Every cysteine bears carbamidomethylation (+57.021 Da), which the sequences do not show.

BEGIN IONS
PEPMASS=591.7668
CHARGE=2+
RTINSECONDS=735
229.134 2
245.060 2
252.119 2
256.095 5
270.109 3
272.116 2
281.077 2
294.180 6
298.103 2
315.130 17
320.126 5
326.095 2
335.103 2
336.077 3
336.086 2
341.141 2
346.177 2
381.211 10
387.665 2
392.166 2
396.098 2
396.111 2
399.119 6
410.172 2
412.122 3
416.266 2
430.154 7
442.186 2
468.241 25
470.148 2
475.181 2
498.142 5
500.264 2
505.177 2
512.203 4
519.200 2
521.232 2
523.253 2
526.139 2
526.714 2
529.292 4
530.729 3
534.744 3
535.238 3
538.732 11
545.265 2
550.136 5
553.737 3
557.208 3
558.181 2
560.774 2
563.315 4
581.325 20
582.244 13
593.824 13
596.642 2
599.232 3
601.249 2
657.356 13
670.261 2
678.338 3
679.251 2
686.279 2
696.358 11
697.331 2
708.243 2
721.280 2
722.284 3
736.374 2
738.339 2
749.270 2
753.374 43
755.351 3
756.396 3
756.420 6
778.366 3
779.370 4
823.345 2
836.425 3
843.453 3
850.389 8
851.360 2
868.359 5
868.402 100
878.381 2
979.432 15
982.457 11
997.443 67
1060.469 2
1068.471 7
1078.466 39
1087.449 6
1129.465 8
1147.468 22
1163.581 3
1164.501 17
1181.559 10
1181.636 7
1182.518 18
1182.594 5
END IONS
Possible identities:
1) NAEDGDLSSFK | 99%
Mods: none
Chemical formula: C49H75N13O21
Calculated mass: 1181.5200 Da
Error: -0.8 ppm
Intensity explained: 51%
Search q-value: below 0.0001
Taxon: Akkermansia muciniphila
Fragment annotation: 294.180 (y2+), 381.211 (y3+), 468.241 (y4+), 581.325 (y5+), 696.358 (y6+), 753.374 (y7+), 868.402 (y8+), 997.443 (y9+), 1068.471 (y10+), 534.744 (y10++), 315.130 (b3+), 430.154 (b4+), 563.315 (y5-H2O+), 678.338 (y6-H2O+), 850.389 (y8-H2O+), 979.432 (y9-H2O+), 298.103 (b3-NH3+), 470.148 (b5-NH3+), 1182.518 (prec+)

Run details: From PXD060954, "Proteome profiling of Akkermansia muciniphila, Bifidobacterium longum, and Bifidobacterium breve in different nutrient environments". The material is from Akkermansia muciniphila ATCC BAA-835. Conditions of this sample: strain: ATCC BAA-835; treatment: monoculture; medium: BHI base medium; material: cell pellet; time: 24 h. Protease: trypsin. MS/MS acquired on timsTOF Pro.